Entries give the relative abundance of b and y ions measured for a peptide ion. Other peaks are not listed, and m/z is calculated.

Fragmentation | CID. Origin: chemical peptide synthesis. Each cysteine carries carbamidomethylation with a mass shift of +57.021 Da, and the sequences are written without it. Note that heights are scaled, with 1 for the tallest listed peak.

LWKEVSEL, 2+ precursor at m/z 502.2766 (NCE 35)
[261.14,0.03] = y(2)
[300.17,0.41] = b(2)
[348.18,0.15] = y(3)
[352.69,0.04] = y(6)²⁺
[372.21,0.01] = b(6)²⁺
[428.27,0.11] = b(3)
[436.73,0.45] = b(7)²⁺
[445.73,0.09] = y(7)²⁺
[447.24,0.03] = y(4)
[557.31,0.03] = b(4)
[576.29,0.08] = y(5)
[656.38,0.29] = b(5)
[704.38,1.00] = y(6)
[743.41,0.11] = b(6)
[872.45,0.26] = b(7)
[890.46,0.16] = y(7)

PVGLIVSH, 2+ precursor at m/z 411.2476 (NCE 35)
[156.08,0.17] = y(1)
[197.13,0.27] = b(2)
[243.11,0.09] = y(2)
[254.15,0.06] = b(3)
[342.18,0.09] = y(3)
[362.72,0.02] = y(7)²⁺
[367.23,0.15] = b(4)
[455.26,0.20] = y(4)
[480.32,0.08] = b(5)
[568.35,0.05] = y(5)
[579.39,0.05] = b(6)
[625.37,1.00] = y(6)
[666.42,0.12] = b(7)
[724.44,0.10] = y(7)

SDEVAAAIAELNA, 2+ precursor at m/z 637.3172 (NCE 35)
[203.07,0.03] = b(2)
[204.10,0.02] = y(2)
[317.18,0.07] = y(3)
[332.11,0.02] = b(3)
[431.18,0.08] = b(4)
[446.22,0.12] = y(4)
[502.21,0.13] = b(5)
[517.26,0.87] = y(5)
[573.25,0.33] = b(6)
[630.35,0.19] = y(6)
[644.29,0.10] = b(7)
[701.38,0.37] = y(7)
[757.37,1.00] = b(8)
[772.42,0.11] = y(8)
[828.41,0.12] = b(9)
[843.46,0.12] = y(9)
[942.53,0.06] = y(10)
[957.45,0.10] = b(10)
[1070.54,0.20] = b(11)
[1071.57,0.11] = y(11)

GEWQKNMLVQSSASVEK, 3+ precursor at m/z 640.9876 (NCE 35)
[276.16,0.05] = y(2)
[310.67,0.02] = y(6)²⁺
[315.16,0.07] = b(5)²⁺
[354.18,0.02] = y(7)²⁺
[372.18,0.02] = b(6)²⁺
[373.15,0.06] = b(3)
[375.22,0.04] = y(3)
[418.21,0.21] = y(8)²⁺
[437.70,0.03] = b(7)²⁺
[462.26,0.19] = y(4)
[467.75,0.20] = y(9)²⁺
[494.24,0.39] = b(8)²⁺
[501.21,0.11] = b(4)
[524.29,0.07] = y(10)²⁺
[533.29,0.28] = y(5)
[543.77,1.00] = b(9)²⁺
[589.81,0.06] = y(11)²⁺
[607.80,0.75] = b(10)²⁺
[620.33,0.92] = y(6)
[629.30,0.55] = b(5)
[646.83,0.02] = y(12)²⁺
[651.32,0.16] = b(11)²⁺
[694.84,0.14] = b(12)²⁺
[707.36,0.79] = y(7)
[710.88,0.13] = y(13)²⁺
[730.35,0.19] = b(13)²⁺
[743.35,0.07] = b(6)
[773.87,0.16] = b(14)²⁺
[774.91,0.21] = y(14)²⁺
[823.40,0.11] = b(15)²⁺
[835.42,0.84] = y(8)
[867.95,0.11] = y(15)²⁺
[874.39,0.14] = b(7)
[887.93,0.29] = b(16)²⁺
[934.48,0.28] = y(9)
[987.47,0.27] = b(8)
[1047.57,0.03] = y(10)
[1086.54,0.23] = b(9)

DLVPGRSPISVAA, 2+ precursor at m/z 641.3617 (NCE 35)
[229.12,0.07] = b(2)
[328.19,0.11] = b(3)
[347.19,0.01] = y(4)
[477.77,1.00] = y(10)²⁺
[482.26,0.02] = b(5)
[511.79,0.03] = b(10)²⁺
[527.31,0.10] = y(11)²⁺
[557.33,0.02] = y(6)
[561.32,0.23] = b(11)²⁺
[583.85,0.04] = y(12)²⁺
[596.84,0.53] = b(12)²⁺
[725.39,0.02] = b(7)
[935.53,0.04] = b(9)
[954.54,0.48] = y(10)
[1022.56,0.02] = b(10)
[1121.63,0.03] = b(11)

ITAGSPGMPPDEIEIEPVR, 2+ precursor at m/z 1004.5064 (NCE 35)
[371.24,0.04] = y(3)
[430.23,0.02] = b(5)
[500.28,0.04] = y(4)
[584.30,0.03] = b(7)
[613.37,0.02] = y(5)
[647.34,0.10] = y(11)²⁺
[715.34,0.16] = b(8)
[741.37,0.01] = y(13)²⁺
[742.41,0.04] = y(6)
[789.90,0.27] = y(14)²⁺
[812.40,0.01] = b(9)
[833.41,0.03] = y(15)²⁺
[855.49,0.03] = y(7)
[861.92,0.02] = y(16)²⁺
[897.44,0.05] = y(17)²⁺
[947.96,0.02] = y(18)²⁺
[984.54,0.03] = y(8)
[1099.56,0.01] = y(9)
[1153.52,0.01] = b(12)
[1196.62,0.03] = y(10)
[1266.60,0.03] = b(13)
[1293.67,1.00] = y(11)
[1424.71,0.02] = y(12)
[1481.73,0.02] = y(13)
[1508.73,0.03] = b(15)
[1578.78,0.15] = y(14)
[1637.77,0.03] = b(16)
[1833.89,0.01] = b(18)

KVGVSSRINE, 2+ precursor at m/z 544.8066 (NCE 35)
[228.17,0.08] = b(2)
[262.10,0.02] = y(2)
[285.19,0.01] = b(3)
[357.72,0.02] = b(7)²⁺
[384.26,0.07] = b(4)
[414.26,0.02] = b(8)²⁺
[471.29,0.13] = b(5)
[480.76,0.17] = y(9)²⁺
[531.29,0.03] = y(4)
[618.32,0.09] = y(5)
[705.35,0.48] = y(6)
[714.43,0.07] = b(7)
[804.42,0.07] = y(7)
[827.51,0.03] = b(8)
[861.44,1.00] = y(8)
[960.51,0.51] = y(9)

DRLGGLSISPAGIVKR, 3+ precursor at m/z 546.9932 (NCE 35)
[175.12,0.06] = y(1)
[201.64,0.05] = y(3)²⁺
[272.14,0.02] = b(2)
[286.70,0.03] = y(5)²⁺
[303.21,0.04] = y(2)
[322.22,0.06] = y(6)²⁺
[350.19,0.03] = b(7)²⁺
[370.74,0.89] = y(7)²⁺
[385.22,0.05] = b(3)
[402.28,0.13] = y(3)
[406.73,0.04] = b(8)²⁺
[414.26,0.61] = y(8)²⁺
[442.24,0.04] = b(4)
[450.25,0.24] = b(9)²⁺
[470.80,0.13] = y(9)²⁺
[498.78,0.03] = b(10)²⁺
[499.26,0.50] = b(5)
[514.32,0.07] = y(10)²⁺
[515.37,0.09] = y(4)
[534.30,0.07] = b(11)²⁺
[562.81,0.02] = b(12)²⁺
[570.86,0.01] = y(11)²⁺
[572.39,0.39] = y(5)
[599.37,0.02] = y(12)²⁺
[612.35,0.14] = b(6)
[619.35,0.03] = b(13)²⁺
[627.88,0.02] = y(13)²⁺
[643.42,0.24] = y(6)
[668.88,0.02] = b(14)²⁺
[684.42,0.05] = y(14)²⁺
[699.38,0.34] = b(7)
[732.93,0.02] = b(15)²⁺
[740.48,1.00] = y(7)
[812.46,0.37] = b(8)
[827.51,0.32] = y(8)
[899.49,0.36] = b(9)
[940.59,0.01] = y(9)
[1124.61,0.01] = b(12)

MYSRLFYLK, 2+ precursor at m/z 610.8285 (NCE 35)
[260.20,0.14] = y(2)
[295.11,0.03] = b(2)
[342.21,0.01] = y(5)²⁺
[382.14,0.02] = b(3)
[399.70,0.04] = b(6)²⁺
[420.26,0.02] = y(6)²⁺
[423.26,0.16] = y(3)
[463.78,0.07] = y(7)²⁺
[481.23,0.05] = b(7)²⁺
[538.24,0.17] = b(4)
[545.31,0.15] = y(8)²⁺
[570.33,0.15] = y(4)
[651.33,0.10] = b(5)
[683.41,0.07] = y(5)
[798.40,0.40] = b(6)
[839.51,0.03] = y(6)
[926.55,0.25] = y(7)
[961.46,0.74] = b(7)
[1074.54,1.00] = b(8)
[1089.61,0.08] = y(8)

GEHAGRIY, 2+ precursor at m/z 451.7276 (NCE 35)
[182.08,0.02] = y(1)
[187.07,0.01] = b(2)
[295.17,0.02] = y(2)
[304.65,0.04] = b(6)²⁺
[324.13,0.12] = b(3)
[358.70,1.00] = y(6)²⁺
[361.19,0.14] = b(7)²⁺
[395.17,0.13] = b(4)
[423.22,0.02] = y(7)²⁺
[508.29,0.23] = y(4)
[579.32,0.30] = y(5)
[608.29,0.02] = b(6)
[716.38,0.04] = y(6)
[721.37,0.02] = b(7)

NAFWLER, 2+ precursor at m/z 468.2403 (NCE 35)
[175.12,0.03] = y(1)
[186.09,0.22] = b(2)
[304.16,0.08] = y(2)
[333.16,0.39] = b(3)
[375.70,0.08] = y(5)²⁺
[411.22,0.04] = y(6)²⁺
[417.25,0.20] = y(3)
[519.24,0.10] = b(4)
[603.32,0.67] = y(4)
[632.32,0.04] = b(5)
[750.39,1.00] = y(5)
[761.36,0.04] = b(6)
[821.43,0.02] = y(6)

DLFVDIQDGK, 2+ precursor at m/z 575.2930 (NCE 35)
[204.13,0.03] = y(2)
[229.12,0.28] = b(2)
[319.16,0.16] = y(3)
[376.19,0.59] = b(3)
[387.70,0.03] = y(7)²⁺
[447.22,0.34] = y(4)
[461.24,0.69] = y(8)²⁺
[475.26,0.38] = b(4)
[517.78,0.47] = y(9)²⁺
[560.30,0.28] = y(5)
[590.28,0.09] = b(5)
[675.33,1.00] = y(6)
[703.37,0.34] = b(6)
[774.40,0.91] = y(7)
[831.42,0.31] = b(7)
[921.47,0.81] = y(8)
[946.45,0.16] = b(8)
[1003.47,0.09] = b(9)